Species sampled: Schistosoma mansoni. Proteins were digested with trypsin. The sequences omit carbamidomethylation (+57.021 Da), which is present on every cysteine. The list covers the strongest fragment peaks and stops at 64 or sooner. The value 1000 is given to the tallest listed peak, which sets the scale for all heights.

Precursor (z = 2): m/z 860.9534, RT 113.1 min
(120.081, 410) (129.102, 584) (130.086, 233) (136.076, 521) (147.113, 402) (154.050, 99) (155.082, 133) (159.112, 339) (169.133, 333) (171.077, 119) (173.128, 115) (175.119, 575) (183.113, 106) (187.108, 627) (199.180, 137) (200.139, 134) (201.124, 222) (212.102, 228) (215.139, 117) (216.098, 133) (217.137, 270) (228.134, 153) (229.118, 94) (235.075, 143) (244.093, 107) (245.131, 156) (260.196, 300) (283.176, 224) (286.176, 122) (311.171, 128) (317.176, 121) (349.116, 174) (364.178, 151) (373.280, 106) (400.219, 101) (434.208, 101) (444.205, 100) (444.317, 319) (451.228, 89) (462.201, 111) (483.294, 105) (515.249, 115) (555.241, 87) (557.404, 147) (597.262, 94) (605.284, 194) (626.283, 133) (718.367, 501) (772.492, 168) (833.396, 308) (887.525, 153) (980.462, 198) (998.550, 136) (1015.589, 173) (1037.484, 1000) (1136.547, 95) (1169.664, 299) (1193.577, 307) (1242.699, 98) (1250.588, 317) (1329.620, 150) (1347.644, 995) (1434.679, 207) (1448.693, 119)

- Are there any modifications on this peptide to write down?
  Yes. Present: oxidation on M4.

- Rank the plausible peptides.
  IMSM(+15.99)NLQDSQIAILK, confident, 99%

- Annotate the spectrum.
  129.10 = y1-H2O; 147.11 = y1; 444.32 = y4; 260.20 = y2; 217.14 = a2; 130.09 = y1-NH3; 1015.59 = y9; 772.49 = y7; 245.13 = b2; 887.53 = y8; 557.40 = y5; 998.55 = y9-NH3; 373.28 = y3; 1242.70 = y11

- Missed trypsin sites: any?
  It has none.